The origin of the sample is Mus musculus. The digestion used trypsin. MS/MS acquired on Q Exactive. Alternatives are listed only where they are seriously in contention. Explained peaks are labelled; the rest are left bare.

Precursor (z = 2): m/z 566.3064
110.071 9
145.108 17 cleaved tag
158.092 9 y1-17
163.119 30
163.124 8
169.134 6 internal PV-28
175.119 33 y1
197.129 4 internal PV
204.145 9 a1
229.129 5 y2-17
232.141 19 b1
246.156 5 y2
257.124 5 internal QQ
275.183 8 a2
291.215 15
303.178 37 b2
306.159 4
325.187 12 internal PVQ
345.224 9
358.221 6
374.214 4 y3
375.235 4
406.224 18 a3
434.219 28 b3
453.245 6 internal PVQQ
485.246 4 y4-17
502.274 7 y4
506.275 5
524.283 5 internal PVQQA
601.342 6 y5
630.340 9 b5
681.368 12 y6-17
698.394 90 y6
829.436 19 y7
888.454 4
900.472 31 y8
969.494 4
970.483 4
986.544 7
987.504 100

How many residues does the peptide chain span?
Length: 9 residues.

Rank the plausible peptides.
[iTRAQ4plex]-SAMPVQQAR 0.99

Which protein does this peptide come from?
Protein transport protein Sec23B (Sec23b, Q9D662), residues 209 to 217.

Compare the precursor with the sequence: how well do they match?
The computed m/z is 566.3067; the error is therefore -0.5 ppm.

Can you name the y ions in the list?
y1, y2, y3, y4, y5, y6, y7 and y8.